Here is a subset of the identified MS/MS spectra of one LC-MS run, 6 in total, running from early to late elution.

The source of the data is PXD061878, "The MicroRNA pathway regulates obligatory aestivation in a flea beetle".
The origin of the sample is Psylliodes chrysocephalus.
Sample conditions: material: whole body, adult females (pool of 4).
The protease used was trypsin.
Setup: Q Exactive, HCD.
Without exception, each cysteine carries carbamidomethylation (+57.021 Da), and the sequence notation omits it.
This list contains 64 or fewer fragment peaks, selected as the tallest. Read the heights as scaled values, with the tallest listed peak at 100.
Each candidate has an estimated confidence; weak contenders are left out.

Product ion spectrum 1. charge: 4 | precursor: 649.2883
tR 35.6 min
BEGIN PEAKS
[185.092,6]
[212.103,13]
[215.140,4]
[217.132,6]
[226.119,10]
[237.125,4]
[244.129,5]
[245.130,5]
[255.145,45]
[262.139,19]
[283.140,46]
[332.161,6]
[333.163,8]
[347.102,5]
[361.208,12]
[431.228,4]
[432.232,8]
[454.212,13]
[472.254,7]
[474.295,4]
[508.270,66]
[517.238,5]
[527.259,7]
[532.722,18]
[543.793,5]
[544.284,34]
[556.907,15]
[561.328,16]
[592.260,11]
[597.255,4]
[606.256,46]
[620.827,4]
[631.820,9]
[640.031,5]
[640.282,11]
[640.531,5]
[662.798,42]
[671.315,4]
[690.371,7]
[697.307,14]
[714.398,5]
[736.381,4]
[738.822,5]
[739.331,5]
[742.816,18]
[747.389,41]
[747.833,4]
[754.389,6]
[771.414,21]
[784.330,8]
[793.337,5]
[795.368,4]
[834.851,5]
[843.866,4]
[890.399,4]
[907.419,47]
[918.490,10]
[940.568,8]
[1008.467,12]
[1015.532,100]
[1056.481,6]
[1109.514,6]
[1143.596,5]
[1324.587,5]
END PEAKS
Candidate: DKHWHEACFLCTTCGESLVDK via the M+1 peak
Confidence in the match: high
Explained peaks:
BEGIN PEAKS
[185.092,6] "none"
[212.103,13] "none"
[215.140,4] "none"
[217.132,6] "none"
[226.119,10] "b2-H2O"
[237.125,4] "none"
[244.129,5] "b2"
[245.130,5] "none"
[255.145,45] "none"
[262.139,19] "y2"
[283.140,46] "none"
[332.161,6] "none"
[333.163,8] "none"
[347.102,5] "internal CGE"
[361.208,12] "y3"
[431.228,4] "none"
[432.232,8] "none"
[454.212,13] "y8++"
[472.254,7] "none"
[474.295,4] "y4"
[508.270,66] "none"
[517.238,5] "none"
[527.259,7] "none"
[532.722,18] "b8++"
[543.793,5] "none"
[544.284,34] "none"
[556.907,15] "none"
[561.328,16] "y5"
[592.260,11] "none"
[597.255,4] "b9-H2O++"
[606.256,46] "b9++"
[620.827,4] "none"
[631.820,9] "none"
[640.031,5] "none"
[640.282,11] "none"
[640.531,5] "none"
[662.798,42] "b10++"
[671.315,4] "none"
[690.371,7] "y6"
[697.307,14] "none"
[714.398,5] "none"
[736.381,4] "none"
[738.822,5] "none"
[739.331,5] "none"
[742.816,18] "b11++"
[747.389,41] "y7"
[747.833,4] "none"
[754.389,6] "none"
[771.414,21] "none"
[784.330,8] "b12-H2O++"
[793.337,5] "b12++"
[795.368,4] "none"
[834.851,5] "b13-H2O++"
[843.866,4] "b13++"
[890.399,4] "y8-NH3"
[907.419,47] "y8"
[918.490,10] "none"
[940.568,8] "none"
[1008.467,12] "y9"
[1015.532,100] "none"
[1056.481,6] "none"
[1109.514,6] "y10"
[1143.596,5] "none"
[1324.587,5] "b10"
END PEAKS

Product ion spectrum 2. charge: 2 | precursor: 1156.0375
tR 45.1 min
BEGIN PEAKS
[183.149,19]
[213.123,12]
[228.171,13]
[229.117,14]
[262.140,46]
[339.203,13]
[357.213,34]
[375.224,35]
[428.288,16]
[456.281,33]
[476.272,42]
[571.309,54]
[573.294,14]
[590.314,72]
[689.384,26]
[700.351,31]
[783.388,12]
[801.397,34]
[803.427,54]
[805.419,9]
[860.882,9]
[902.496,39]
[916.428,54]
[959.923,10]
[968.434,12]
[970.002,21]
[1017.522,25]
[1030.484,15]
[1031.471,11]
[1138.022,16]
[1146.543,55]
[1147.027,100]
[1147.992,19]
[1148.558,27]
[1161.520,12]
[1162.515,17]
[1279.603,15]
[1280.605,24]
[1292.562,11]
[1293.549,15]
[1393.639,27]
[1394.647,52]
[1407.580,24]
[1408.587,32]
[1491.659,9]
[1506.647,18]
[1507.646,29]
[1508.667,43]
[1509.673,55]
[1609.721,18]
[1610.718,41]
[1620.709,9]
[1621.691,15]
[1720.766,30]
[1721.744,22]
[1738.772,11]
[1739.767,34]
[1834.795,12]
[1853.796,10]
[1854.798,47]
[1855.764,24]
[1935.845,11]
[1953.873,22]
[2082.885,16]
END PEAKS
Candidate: KVEVDETN(+0.98)NMMDVNVNTLDK via the M+2 peak
Confidence in the match: fairly high
Explained peaks:
BEGIN PEAKS
[183.149,19] "none"
[213.123,12] "none"
[228.171,13] "b2"
[229.117,14] "internal VE"
[262.140,46] "y2"
[339.203,13] "b3-H2O"
[357.213,34] "b3"
[375.224,35] "y3"
[428.288,16] "a4"
[456.281,33] "b4"
[476.272,42] "y4"
[571.309,54] "b5"
[573.294,14] "y5-NH3"
[590.314,72] "y5"
[689.384,26] "y6"
[700.351,31] "b6"
[783.388,12] "b7-H2O"
[801.397,34] "b7"
[803.427,54] "y7"
[805.419,9] "none"
[860.882,9] "y15-H2O++"
[902.496,39] "y8"
[916.428,54] "b8"
[959.923,10] "none"
[968.434,12] "none"
[970.002,21] "none"
[1017.522,25] "y9"
[1030.484,15] "none"
[1031.471,11] "none"
[1138.022,16] "none"
[1146.543,55] "none"
[1147.027,100] "none"
[1147.992,19] "none"
[1148.558,27] "y10"
[1161.520,12] "b10"
[1162.515,17] "b10 isotope"
[1279.603,15] "y11"
[1280.605,24] "y11 isotope"
[1292.562,11] "b11"
[1293.549,15] "none"
[1393.639,27] "y12"
[1394.647,52] "y12 isotope"
[1407.580,24] "b12"
[1408.587,32] "b12 isotope"
[1491.659,9] "y13-NH3"
[1506.647,18] "b13"
[1507.646,29] "b13 isotope"
[1508.667,43] "y13"
[1509.673,55] "y13 isotope"
[1609.721,18] "y14"
[1610.718,41] "y14 isotope"
[1620.709,9] "none"
[1621.691,15] "none"
[1720.766,30] "y15-H2O"
[1721.744,22] "y15-NH3"
[1738.772,11] "y15"
[1739.767,34] "y15 isotope"
[1834.795,12] "none"
[1853.796,10] "y16"
[1854.798,47] "y16 isotope"
[1855.764,24] "none"
[1935.845,11] "y17-NH3"
[1953.873,22] "none"
[2082.885,16] "none"
END PEAKS

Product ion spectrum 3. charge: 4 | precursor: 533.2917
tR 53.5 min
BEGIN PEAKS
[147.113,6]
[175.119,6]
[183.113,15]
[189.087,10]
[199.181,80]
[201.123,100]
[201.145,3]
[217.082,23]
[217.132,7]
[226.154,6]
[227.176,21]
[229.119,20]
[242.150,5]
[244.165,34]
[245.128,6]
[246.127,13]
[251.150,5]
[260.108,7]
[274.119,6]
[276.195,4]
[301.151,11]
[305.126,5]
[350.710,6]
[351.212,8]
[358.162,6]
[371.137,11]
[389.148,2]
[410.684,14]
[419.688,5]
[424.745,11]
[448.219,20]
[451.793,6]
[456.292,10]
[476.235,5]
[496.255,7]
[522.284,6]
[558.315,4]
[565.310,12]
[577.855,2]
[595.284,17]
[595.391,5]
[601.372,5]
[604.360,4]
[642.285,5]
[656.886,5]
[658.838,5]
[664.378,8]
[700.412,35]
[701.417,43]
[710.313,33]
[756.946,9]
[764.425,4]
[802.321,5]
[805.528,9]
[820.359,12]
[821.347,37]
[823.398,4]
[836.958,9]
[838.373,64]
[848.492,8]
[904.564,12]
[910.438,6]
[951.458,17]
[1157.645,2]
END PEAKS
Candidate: DLEVCLSGTHLPHTVLLPK via the M+1 peak
Confidence in the match: high
Explained peaks:
BEGIN PEAKS
[147.113,6] "y1"
[175.119,6] "none"
[183.113,15] "none"
[189.087,10] "none"
[199.181,80] "none"
[201.123,100] "a2"
[201.145,3] "none"
[217.082,23] "none"
[217.132,7] "none"
[226.154,6] "y2-H2O"
[227.176,21] "none"
[229.119,20] "b2"
[242.150,5] "none"
[244.165,34] "y2"
[245.128,6] "none"
[246.127,13] "none"
[251.150,5] "none"
[260.108,7] "none"
[274.119,6] "none"
[276.195,4] "none"
[301.151,11] "none"
[305.126,5] "none"
[350.710,6] "none"
[351.212,8] "none"
[358.162,6] "b3"
[371.137,11] "internal EVC-H2O"
[389.148,2] "internal EVC"
[410.684,14] "none"
[419.688,5] "none"
[424.745,11] "none"
[448.219,20] "none"
[451.793,6] "none"
[456.292,10] "none"
[476.235,5] "none"
[496.255,7] "none"
[522.284,6] "none"
[558.315,4] "y15+++"
[565.310,12] "none"
[577.855,2] "y10++"
[595.284,17] "none"
[595.391,5] "none"
[601.372,5] "none"
[604.360,4] "none"
[642.285,5] "none"
[656.886,5] "y12++"
[658.838,5] "none"
[664.378,8] "none"
[700.412,35] "y13++"
[701.417,43] "none"
[710.313,33] "none"
[756.946,9] "y14++"
[764.425,4] "none"
[802.321,5] "none"
[805.528,9] "none"
[820.359,12] "none"
[821.347,37] "none"
[823.398,4] "none"
[836.958,9] "y15++"
[838.373,64] "none"
[848.492,8] "none"
[904.564,12] "y8"
[910.438,6] "none"
[951.458,17] "none"
[1157.645,2] "none"
END PEAKS

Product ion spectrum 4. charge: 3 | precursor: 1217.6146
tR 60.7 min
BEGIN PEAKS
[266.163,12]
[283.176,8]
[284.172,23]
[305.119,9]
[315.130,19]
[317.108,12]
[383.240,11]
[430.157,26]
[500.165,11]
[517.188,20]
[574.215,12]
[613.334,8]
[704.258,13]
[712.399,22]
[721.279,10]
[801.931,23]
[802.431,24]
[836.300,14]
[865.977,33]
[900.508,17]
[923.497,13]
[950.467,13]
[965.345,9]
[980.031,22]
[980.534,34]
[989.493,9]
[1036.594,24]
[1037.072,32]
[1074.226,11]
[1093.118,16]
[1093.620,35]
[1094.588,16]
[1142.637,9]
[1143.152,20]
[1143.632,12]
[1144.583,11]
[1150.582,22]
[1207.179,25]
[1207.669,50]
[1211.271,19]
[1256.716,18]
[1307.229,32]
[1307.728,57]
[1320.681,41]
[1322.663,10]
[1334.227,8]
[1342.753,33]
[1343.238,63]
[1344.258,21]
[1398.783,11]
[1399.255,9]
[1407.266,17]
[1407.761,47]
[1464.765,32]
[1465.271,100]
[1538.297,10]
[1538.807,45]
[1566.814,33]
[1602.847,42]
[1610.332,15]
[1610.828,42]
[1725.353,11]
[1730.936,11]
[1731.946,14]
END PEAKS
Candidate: AENDSGFDEATVEVIILDKPGKPEGPLDVTEVHK via the M+2 peak
Confidence in the match: high
Explained peaks:
BEGIN PEAKS
[266.163,12] "y2-H2O"
[283.176,8] "internal KPG"
[284.172,23] "y2"
[305.119,9] "none"
[315.130,19] "b3"
[317.108,12] "internal NDS"
[383.240,11] "y3"
[430.157,26] "b4"
[500.165,11] "b5-NH3"
[517.188,20] "b5"
[574.215,12] "b6"
[613.334,8] "y5"
[704.258,13] "b7-NH3"
[712.399,22] "y6"
[721.279,10] "b7"
[801.931,23] "y15++"
[802.431,24] "y15++ isotope"
[836.300,14] "b8"
[865.977,33] "y16++"
[900.508,17] "none"
[923.497,13] "y17++"
[950.467,13] "none"
[965.345,9] "b9"
[980.031,22] "y18++"
[980.534,34] "y18++ isotope"
[989.493,9] "none"
[1036.594,24] "none"
[1037.072,32] "none"
[1074.226,11] "none"
[1093.118,16] "y20++"
[1093.620,35] "y20++ isotope"
[1094.588,16] "y10"
[1142.637,9] "y21++"
[1143.152,20] "none"
[1143.632,12] "none"
[1144.583,11] "none"
[1150.582,22] "none"
[1207.179,25] "y22++"
[1207.669,50] "none"
[1211.271,19] "parent-NH3+++"
[1256.716,18] "y23++"
[1307.229,32] "y24++"
[1307.728,57] "y24++ isotope"
[1320.681,41] "y12"
[1322.663,10] "none"
[1334.227,8] "y25-NH3++"
[1342.753,33] "y25++"
[1343.238,63] "none"
[1344.258,21] "none"
[1398.783,11] "y26-NH3++"
[1399.255,9] "none"
[1407.266,17] "y26++"
[1407.761,47] "y26++ isotope"
[1464.765,32] "y27++"
[1465.271,100] "y27++ isotope"
[1538.297,10] "y28++"
[1538.807,45] "y28++ isotope"
[1566.814,33] "y29++"
[1602.847,42] "y15"
[1610.332,15] "y30++"
[1610.828,42] "y30++ isotope"
[1725.353,11] "none"
[1730.936,11] "y16"
[1731.946,14] "y16 isotope"
END PEAKS

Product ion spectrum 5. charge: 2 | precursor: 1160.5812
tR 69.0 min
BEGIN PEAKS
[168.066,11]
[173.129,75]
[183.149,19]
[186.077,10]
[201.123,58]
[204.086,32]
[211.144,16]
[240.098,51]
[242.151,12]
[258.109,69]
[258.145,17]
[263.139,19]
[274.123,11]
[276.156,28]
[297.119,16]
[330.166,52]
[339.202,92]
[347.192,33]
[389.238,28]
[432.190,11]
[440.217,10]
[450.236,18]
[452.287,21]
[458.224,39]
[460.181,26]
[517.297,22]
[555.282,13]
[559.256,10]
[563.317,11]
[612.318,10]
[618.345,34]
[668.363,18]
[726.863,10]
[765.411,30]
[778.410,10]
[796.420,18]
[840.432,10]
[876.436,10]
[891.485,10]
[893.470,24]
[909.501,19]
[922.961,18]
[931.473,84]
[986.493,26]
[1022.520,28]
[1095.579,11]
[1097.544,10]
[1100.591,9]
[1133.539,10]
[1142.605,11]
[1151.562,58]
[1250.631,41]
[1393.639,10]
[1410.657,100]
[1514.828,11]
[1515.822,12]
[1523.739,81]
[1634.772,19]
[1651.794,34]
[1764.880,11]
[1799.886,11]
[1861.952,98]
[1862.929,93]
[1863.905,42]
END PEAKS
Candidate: SIEQPLQLCVEEQFTQIEK via the M+1 peak
Confidence in the match: high
Explained peaks:
BEGIN PEAKS
[168.066,11] "none"
[173.129,75] "a2"
[183.149,19] "internal PL-CO"
[186.077,10] "none"
[201.123,58] "b2"
[204.086,32] "none"
[211.144,16] "internal PL"
[240.098,51] "internal EQ-H2O"
[242.151,12] "internal LQ"
[258.109,69] "internal EQ"
[258.145,17] "y2-H2O"
[263.139,19] "none"
[274.123,11] "internal LC"
[276.156,28] "y2"
[297.119,16] "none"
[330.166,52] "b3"
[339.202,92] "internal QPL"
[347.192,33] "none"
[389.238,28] "y3"
[432.190,11] "none"
[440.217,10] "b4-H2O"
[450.236,18] "none"
[452.287,21] "internal PLQL"
[458.224,39] "b4"
[460.181,26] "none"
[517.297,22] "y4"
[555.282,13] "b5"
[559.256,10] "none"
[563.317,11] "none"
[612.318,10] "internal PLQLC"
[618.345,34] "y5"
[668.363,18] "b6"
[726.863,10] "none"
[765.411,30] "y6"
[778.410,10] "b7-H2O"
[796.420,18] "b7"
[840.432,10] "none"
[876.436,10] "y7-NH3"
[891.485,10] "b8-H2O"
[893.470,24] "y7"
[909.501,19] "b8"
[922.961,18] "y15-NH3++"
[931.473,84] "y15++"
[986.493,26] "y16-H2O++"
[1022.520,28] "y8"
[1095.579,11] "none"
[1097.544,10] "none"
[1100.591,9] "none"
[1133.539,10] "y9-H2O"
[1142.605,11] "none"
[1151.562,58] "y9"
[1250.631,41] "y10"
[1393.639,10] "y11-NH3"
[1410.657,100] "y11"
[1514.828,11] "none"
[1515.822,12] "none"
[1523.739,81] "y12"
[1634.772,19] "y13-NH3"
[1651.794,34] "y13"
[1764.880,11] "y14"
[1799.886,11] "none"
[1861.952,98] "y15"
[1862.929,93] "none"
[1863.905,42] "none"
END PEAKS

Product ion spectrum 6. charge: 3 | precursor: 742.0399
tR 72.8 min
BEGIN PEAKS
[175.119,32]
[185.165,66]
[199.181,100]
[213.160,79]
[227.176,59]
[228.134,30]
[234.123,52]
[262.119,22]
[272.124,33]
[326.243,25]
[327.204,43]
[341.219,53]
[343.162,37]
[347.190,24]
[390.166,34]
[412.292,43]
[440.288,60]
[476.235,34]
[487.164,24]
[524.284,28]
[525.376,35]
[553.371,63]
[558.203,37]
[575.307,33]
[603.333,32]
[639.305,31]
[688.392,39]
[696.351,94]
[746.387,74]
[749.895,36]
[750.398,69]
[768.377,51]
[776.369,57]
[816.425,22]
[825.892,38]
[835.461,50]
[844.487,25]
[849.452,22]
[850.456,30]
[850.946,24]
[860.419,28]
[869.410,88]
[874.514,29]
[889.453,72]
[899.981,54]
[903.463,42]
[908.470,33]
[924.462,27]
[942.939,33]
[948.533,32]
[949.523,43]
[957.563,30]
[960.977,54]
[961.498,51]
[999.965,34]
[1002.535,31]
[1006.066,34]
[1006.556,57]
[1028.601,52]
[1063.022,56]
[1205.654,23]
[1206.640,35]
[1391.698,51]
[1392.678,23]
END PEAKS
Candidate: VGFN(+0.98)GGDEKLEELFLVEAEK
Confidence in the match: fairly high
Explained peaks:
BEGIN PEAKS
[175.119,32] "none"
[185.165,66] "none"
[199.181,100] "none"
[213.160,79] "none"
[227.176,59] "none"
[228.134,30] "none"
[234.123,52] "none"
[262.119,22] "none"
[272.124,33] "none"
[326.243,25] "none"
[327.204,43] "none"
[341.219,53] "none"
[343.162,37] "none"
[347.190,24] "y3"
[390.166,34] "none"
[412.292,43] "none"
[440.288,60] "none"
[476.235,34] "y4"
[487.164,24] "none"
[524.284,28] "none"
[525.376,35] "none"
[553.371,63] "none"
[558.203,37] "none"
[575.307,33] "y5"
[603.333,32] "none"
[639.305,31] "none"
[688.392,39] "y6"
[696.351,94] "none"
[746.387,74] "none"
[749.895,36] "none"
[750.398,69] "none"
[768.377,51] "none"
[776.369,57] "none"
[816.425,22] "none"
[825.892,38] "none"
[835.461,50] "y7"
[844.487,25] "none"
[849.452,22] "none"
[850.456,30] "none"
[850.946,24] "none"
[860.419,28] "none"
[869.410,88] "none"
[874.514,29] "none"
[889.453,72] "none"
[899.981,54] "none"
[903.463,42] "y16++"
[908.470,33] "none"
[924.462,27] "none"
[942.939,33] "none"
[948.533,32] "y8"
[949.523,43] "none"
[957.563,30] "none"
[960.977,54] "y17++"
[961.498,51] "none"
[999.965,34] "none"
[1002.535,31] "none"
[1006.066,34] "none"
[1006.556,57] "none"
[1028.601,52] "none"
[1063.022,56] "y19++"
[1205.654,23] "none"
[1206.640,35] "y10"
[1391.698,51] "none"
[1392.678,23] "none"
END PEAKS